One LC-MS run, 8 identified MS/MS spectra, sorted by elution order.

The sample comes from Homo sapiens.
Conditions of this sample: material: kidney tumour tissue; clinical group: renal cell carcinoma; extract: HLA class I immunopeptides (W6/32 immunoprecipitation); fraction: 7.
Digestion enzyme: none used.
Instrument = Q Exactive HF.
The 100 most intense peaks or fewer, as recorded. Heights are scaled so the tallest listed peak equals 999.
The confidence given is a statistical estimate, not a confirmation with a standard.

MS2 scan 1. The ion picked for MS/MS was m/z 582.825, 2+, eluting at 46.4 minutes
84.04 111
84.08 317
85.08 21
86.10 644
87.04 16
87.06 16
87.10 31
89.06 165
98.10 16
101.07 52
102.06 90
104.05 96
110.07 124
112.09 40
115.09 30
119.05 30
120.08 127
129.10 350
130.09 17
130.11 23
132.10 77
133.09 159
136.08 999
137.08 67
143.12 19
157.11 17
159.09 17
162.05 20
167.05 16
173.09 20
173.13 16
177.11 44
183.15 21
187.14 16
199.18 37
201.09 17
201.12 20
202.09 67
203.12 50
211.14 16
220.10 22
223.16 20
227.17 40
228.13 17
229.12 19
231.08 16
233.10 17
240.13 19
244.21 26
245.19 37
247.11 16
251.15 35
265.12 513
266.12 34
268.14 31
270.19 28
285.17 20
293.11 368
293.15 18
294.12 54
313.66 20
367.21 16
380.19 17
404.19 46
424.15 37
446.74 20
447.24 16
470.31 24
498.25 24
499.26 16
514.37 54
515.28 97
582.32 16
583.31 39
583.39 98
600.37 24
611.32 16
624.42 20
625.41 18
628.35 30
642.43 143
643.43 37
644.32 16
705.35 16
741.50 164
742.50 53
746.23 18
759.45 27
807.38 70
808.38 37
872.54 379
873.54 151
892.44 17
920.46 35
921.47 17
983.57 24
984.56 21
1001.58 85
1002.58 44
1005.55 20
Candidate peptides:
* YEMVQRILL: 99%
Modifications: none | Share of listed intensity explained: 65% | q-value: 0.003
Identified fragments: Imm-E-H2O at 84.04; Imm-L/I at 86.10; Imm-L/I iso1 at 87.10; Imm-Q at 101.07; Imm-E at 102.06; Imm-M at 104.05; Imm-R-NH3 at 112.09; y1 at 132.10; Imm-Y at 136.08; Imm-Y iso1 at 137.08; y2-H2O at 227.17; internal-VQ at 228.13; y2 at 245.19; a2 at 265.12; a2 iso1 at 266.12; internal-RI at 270.19; internal-QR at 285.17; b2 at 293.11; b2 iso1 at 294.12; b6^2+ at 404.19; b3 at 424.15; y4 at 514.37; internal-MVQR at 515.28; y5-NH3 at 625.41; y5 at 642.43; y5 iso1 at 643.43; y6 at 741.50; y6 iso1 at 742.50; b6 at 807.38; b6 iso1 at 808.38; y7 at 872.54; y7 iso1 at 873.54; b7 at 920.46; b7 iso1 at 921.47; y8-H2O at 983.57; y8-NH3 at 984.56; y8 at 1001.58

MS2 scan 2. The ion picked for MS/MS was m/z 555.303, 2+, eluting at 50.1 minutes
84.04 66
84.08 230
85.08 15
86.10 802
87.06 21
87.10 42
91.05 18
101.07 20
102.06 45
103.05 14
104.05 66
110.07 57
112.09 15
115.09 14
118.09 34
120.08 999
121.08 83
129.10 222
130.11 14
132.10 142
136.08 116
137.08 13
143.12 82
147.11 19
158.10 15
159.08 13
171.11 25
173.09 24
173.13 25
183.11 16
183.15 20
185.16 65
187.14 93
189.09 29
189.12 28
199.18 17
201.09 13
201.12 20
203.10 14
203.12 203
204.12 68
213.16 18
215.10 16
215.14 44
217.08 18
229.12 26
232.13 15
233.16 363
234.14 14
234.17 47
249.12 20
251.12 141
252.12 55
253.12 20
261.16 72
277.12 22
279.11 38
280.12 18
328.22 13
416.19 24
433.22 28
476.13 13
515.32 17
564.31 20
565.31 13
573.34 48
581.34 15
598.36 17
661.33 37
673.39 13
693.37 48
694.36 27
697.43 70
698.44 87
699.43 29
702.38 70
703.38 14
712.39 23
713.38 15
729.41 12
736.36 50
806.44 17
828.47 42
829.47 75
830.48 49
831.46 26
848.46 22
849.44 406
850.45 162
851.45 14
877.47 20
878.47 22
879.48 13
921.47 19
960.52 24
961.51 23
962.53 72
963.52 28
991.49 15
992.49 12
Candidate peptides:
* FLFERVEGI: 99%
Modifications: none | Share of listed intensity explained: 57% | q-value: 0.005
Identified fragments: Imm-E-H2O at 84.04; Imm-L/I at 86.10; Imm-L/I iso1 at 87.10; Imm-E at 102.06; Imm-R-NH3 at 112.09; Imm-F at 120.08; Imm-F iso1 at 121.08; y1 at 132.10; y2-H2O at 171.11; y2 at 189.12; internal-VE-CO at 201.12; internal-VE at 229.12; a2 at 233.16; a2 iso1 at 234.17; internal-FE-CO at 249.12; b2 at 261.16; internal-FE at 277.12; internal-FER at 433.22; y5 at 573.34; b5 at 693.37; y6 at 702.38; y6 iso1 at 703.38; y7 at 849.44; y7 iso1 at 850.45; y7 iso2 at 851.45; b7 at 921.47; y8 at 962.53; y8 iso1 at 963.52

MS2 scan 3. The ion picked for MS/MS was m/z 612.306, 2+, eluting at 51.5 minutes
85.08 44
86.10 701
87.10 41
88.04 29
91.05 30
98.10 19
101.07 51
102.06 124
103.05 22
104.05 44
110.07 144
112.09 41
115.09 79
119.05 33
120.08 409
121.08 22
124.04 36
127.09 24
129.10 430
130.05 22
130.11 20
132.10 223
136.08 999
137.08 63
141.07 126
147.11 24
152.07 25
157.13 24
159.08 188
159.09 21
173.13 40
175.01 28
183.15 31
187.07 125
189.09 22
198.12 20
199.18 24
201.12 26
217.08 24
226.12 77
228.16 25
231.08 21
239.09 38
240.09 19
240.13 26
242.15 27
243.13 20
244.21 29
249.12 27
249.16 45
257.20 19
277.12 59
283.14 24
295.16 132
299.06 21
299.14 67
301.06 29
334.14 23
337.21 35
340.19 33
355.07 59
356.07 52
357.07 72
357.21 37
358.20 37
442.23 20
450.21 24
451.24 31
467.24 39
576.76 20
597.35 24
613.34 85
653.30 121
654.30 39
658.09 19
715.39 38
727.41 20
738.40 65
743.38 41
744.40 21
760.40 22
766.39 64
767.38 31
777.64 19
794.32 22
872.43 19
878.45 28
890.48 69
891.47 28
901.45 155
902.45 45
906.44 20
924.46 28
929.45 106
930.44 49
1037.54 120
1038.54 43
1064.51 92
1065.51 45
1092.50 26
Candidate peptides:
* GEFYRIYYL: 99%
Modifications: none | Share of listed intensity explained: 58% | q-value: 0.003
Identified fragments: Imm-L/I at 86.10; Imm-L/I iso1 at 87.10; Imm-E at 102.06; Imm-R-NH3 at 112.09; Imm-F at 120.08; Imm-F iso1 at 121.08; y1 at 132.10; Imm-Y at 136.08; Imm-Y iso1 at 137.08; a2 at 159.08; b2 at 187.07; internal-EF-CO at 249.12; internal-EF at 277.12; y2 at 295.16; b3 at 334.14; internal-FYR at 467.24; b5 at 653.30; b5 iso1 at 654.30; y5 at 727.41; a6 at 738.40; b6 at 766.39; y6 at 890.48; a7 at 901.45; b7 at 929.45; y7 at 1037.54; a8 at 1064.51; b8 at 1092.50

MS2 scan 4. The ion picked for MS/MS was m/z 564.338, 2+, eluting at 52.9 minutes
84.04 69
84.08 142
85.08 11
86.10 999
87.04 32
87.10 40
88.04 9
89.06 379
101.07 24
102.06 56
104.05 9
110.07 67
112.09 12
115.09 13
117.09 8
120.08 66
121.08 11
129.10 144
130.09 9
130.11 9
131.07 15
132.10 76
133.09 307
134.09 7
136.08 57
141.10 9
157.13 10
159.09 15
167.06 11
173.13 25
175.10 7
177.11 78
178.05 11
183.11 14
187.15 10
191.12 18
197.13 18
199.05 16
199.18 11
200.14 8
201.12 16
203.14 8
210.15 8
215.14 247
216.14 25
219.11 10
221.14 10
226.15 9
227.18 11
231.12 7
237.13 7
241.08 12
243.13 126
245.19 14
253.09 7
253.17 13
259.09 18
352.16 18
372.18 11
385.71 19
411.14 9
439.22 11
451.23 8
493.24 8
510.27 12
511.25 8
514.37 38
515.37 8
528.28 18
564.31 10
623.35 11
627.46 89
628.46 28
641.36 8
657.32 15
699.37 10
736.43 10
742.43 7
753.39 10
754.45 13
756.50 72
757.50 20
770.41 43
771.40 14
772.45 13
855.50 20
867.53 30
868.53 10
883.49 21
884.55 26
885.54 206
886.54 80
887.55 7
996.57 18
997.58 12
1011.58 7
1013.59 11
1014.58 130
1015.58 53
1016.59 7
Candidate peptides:
* LEERLIELL: 99%
Modifications: none | Share of listed intensity explained: 54% | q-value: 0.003
Identified fragments: Imm-E-H2O at 84.04; Imm-L/I at 86.10; Imm-L/I iso1 at 87.10; Imm-E at 102.06; Imm-R-NH3 at 112.09; y1 at 132.10; a2 at 215.14; a2 iso1 at 216.14; y2-H2O at 227.18; internal-EE-H2O at 241.08; b2 at 243.13; y2 at 245.19; internal-EE at 259.09; b3 at 372.18; b4-H2O at 510.27; b4-NH3 at 511.25; b4 at 528.28; b5-H2O at 623.35; b5 at 641.36; b6-H2O at 736.43; b6 at 754.45; y6 at 756.50; y6 iso1 at 757.50; a7 at 855.50; y7-H2O at 867.53; y7-H2O iso1 at 868.53; b7 at 883.49; y7 at 885.54; y7 iso1 at 886.54; y7 iso2 at 887.55; b8 at 996.57; b8 iso1 at 997.58; y8 at 1014.58; y8 iso1 at 1015.58; y8 iso2 at 1016.59

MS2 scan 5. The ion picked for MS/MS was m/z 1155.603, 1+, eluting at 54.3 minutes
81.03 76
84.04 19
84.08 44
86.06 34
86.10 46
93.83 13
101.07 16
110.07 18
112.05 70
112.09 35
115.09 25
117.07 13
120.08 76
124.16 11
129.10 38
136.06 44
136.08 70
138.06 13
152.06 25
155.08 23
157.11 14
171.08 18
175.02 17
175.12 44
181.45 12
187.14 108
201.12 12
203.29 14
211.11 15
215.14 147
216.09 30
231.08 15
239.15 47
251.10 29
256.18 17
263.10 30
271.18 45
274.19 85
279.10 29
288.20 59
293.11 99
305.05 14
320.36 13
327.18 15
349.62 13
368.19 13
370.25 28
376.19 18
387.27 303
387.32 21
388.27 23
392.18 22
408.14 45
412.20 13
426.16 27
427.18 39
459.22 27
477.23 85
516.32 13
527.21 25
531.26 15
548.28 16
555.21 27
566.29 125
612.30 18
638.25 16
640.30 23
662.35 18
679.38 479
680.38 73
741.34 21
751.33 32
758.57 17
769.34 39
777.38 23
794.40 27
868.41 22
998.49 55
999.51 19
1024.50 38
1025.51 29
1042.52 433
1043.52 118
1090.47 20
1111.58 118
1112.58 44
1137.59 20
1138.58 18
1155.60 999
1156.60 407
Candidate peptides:
* TLFDYEVRL: 99%
Modifications: none | Share of listed intensity explained: 64% | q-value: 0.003
Identified fragments: Imm-E-H2O at 84.04; Imm-L/I at 86.10; Imm-R-NH3 at 112.09; Imm-F at 120.08; Imm-Y at 136.08; a2 at 187.14; b2 at 215.14; internal-DY-CO at 251.10; internal-VR at 256.18; internal-FD at 263.10; internal-DY at 279.10; y2 at 288.20; internal-YE at 293.11; internal-LFD at 376.19; y3 at 387.27; y3 iso1 at 388.27; internal-YEV at 392.18; internal-DYE at 408.14; internal-FDY at 426.16; b4-H2O at 459.22; b4 at 477.23; y4 at 516.32; internal-YEVR at 548.28; internal-FDYE at 555.21; a5 at 612.30; b5 at 640.30; y5-NH3 at 662.35; y5 at 679.38; y5 iso1 at 680.38; b6-H2O at 751.33; b6 at 769.34; y6-NH3 at 777.38; y6 at 794.40; b7 at 868.41; b8 at 1024.50; b8 iso1 at 1025.51; p-H2O at 1137.59; p-NH3 at 1138.58; p at 1155.60; p iso1 at 1156.60

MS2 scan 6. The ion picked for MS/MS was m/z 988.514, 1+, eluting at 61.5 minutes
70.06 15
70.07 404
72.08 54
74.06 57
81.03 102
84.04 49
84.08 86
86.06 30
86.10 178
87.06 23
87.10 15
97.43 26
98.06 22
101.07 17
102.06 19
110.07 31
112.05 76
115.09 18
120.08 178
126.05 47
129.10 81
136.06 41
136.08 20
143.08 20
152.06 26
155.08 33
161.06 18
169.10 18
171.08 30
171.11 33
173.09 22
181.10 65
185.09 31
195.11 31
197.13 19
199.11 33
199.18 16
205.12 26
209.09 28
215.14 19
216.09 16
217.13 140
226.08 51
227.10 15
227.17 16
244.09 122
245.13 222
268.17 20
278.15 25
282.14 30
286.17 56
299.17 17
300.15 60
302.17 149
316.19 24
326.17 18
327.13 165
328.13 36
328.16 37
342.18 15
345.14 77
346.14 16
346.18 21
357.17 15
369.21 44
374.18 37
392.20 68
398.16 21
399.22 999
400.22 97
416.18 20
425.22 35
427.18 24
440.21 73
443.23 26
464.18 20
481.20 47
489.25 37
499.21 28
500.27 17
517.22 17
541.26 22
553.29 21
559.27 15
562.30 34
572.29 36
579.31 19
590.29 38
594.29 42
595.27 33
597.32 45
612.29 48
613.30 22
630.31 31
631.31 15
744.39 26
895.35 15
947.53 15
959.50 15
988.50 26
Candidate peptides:
* FPFPTPPSV: 99%
Modifications: none | Share of listed intensity explained: 54% | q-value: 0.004
Identified fragments: Imm-P at 70.07; Imm-V at 72.08; Imm-T at 74.06; Imm-F at 120.08; internal-PT-CO at 171.11; internal-PT-H2O at 181.10; internal-PS at 185.09; internal-PP at 195.11; internal-PT at 199.11; y2 at 205.12; a2 at 217.13; b2 at 245.13; internal-PPS at 282.14; y3 at 302.17; internal-FPT-H2O at 328.16; internal-PFP at 342.18; internal-FPT at 346.18; b3 at 392.20; y4 at 399.22; y4 iso1 at 400.22; internal-PFPT at 443.23; b4 at 489.25; y5 at 500.27; a5 at 562.30; b5-H2O at 572.29; y6-H2O at 579.31; b5 at 590.29; y6 at 597.32; y7 at 744.39

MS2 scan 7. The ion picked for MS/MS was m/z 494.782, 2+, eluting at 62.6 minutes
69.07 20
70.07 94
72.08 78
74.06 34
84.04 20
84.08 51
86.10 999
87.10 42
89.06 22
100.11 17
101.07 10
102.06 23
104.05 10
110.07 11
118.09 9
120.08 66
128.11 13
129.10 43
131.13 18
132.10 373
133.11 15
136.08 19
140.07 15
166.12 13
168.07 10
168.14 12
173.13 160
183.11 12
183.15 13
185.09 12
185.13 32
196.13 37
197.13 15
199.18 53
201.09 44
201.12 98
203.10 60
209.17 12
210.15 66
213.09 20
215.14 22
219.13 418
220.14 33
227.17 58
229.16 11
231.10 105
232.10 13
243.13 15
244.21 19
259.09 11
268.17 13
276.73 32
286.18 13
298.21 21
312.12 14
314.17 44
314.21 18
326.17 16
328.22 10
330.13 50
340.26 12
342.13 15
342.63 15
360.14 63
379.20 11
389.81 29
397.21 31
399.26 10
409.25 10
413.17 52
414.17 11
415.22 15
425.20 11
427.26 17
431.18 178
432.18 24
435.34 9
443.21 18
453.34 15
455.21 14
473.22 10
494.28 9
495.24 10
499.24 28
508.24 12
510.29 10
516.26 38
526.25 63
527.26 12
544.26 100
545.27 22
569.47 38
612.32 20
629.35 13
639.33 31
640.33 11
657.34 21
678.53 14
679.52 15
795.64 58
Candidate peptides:
* TEEAILISL: 99%
Modifications: none | Share of listed intensity explained: 70% | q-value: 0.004
Identified fragments: a1 at 74.06; Imm-E-H2O at 84.04; Imm-L/I at 86.10; Imm-L/I iso1 at 87.10; Imm-E at 102.06; y1 at 132.10; y1 iso1 at 133.11; internal-AI at 185.13; internal-IL-CO at 199.18; internal-EA at 201.09; y2-H2O at 201.12; a2 at 203.10; b2-H2O at 213.09; y2 at 219.13; y2 iso1 at 220.14; internal-IL at 227.17; b2 at 231.10; b2 iso1 at 232.10; internal-EE at 259.09; internal-AIL at 298.21; internal-EEA-H2O at 312.12; internal-EAI at 314.17; y3-H2O at 314.21; internal-EEA at 330.13; internal-ILI at 340.26; b3-H2O at 342.13; b3 at 360.14; b4-H2O at 413.17; b4-H2O iso1 at 414.17; internal-EAIL at 427.26; b4 at 431.18; b4 iso1 at 432.18; internal-EEAI at 443.21; a5 at 516.26; b5-H2O at 526.25; b5 at 544.26; b5 iso1 at 545.27; a6 at 629.35; b6-H2O at 639.33; b6-H2O iso1 at 640.33; b6 at 657.34

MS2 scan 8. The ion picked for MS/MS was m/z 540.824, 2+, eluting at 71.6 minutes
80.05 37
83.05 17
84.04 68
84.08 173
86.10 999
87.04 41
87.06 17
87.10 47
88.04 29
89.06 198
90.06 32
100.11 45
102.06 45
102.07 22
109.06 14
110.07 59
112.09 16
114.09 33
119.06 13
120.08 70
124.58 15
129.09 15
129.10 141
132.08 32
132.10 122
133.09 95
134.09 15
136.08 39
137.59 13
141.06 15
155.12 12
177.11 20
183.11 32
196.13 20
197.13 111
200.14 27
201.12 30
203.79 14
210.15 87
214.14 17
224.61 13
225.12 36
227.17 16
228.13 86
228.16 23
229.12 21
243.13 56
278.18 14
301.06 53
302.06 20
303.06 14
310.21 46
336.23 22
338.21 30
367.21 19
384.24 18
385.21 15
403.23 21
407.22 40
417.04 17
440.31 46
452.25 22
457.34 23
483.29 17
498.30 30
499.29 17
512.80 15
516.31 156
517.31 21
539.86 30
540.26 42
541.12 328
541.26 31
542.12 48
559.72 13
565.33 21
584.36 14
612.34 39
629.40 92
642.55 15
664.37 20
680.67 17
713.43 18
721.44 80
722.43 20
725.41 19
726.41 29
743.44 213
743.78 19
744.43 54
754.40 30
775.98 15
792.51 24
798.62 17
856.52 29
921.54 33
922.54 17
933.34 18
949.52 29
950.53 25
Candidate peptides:
* (pyro)-QLINIRVEL: 99%
Modifications: cyclisation to pyroglutamate on the N-terminus | Share of listed intensity explained: 49% | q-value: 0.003
Identified fragments: a1 at 84.04; Imm-L/I at 86.10; Imm-N at 87.06; Imm-L/I iso1 at 87.10; Imm-E at 102.06; Imm-R-NH3 at 112.09; y1-H2O at 114.09; y1 at 132.10; a2 at 197.13; internal-IN-CO at 200.14; internal-VE-CO at 201.12; b2 at 225.12; internal-LI at 227.17; internal-IN at 228.13; internal-VE at 229.12; y2-H2O at 243.13; a3 at 310.21; b3 at 338.21; internal-NIR at 384.24; b4 at 452.25; y4-H2O at 498.30; y4-NH3 at 499.29; y4 at 516.31; y4 iso1 at 517.31; b5 at 565.33; y5 at 629.40; b6 at 721.44; y6-H2O at 725.41; y6-NH3 at 726.41; y6 at 743.44; y7 at 856.52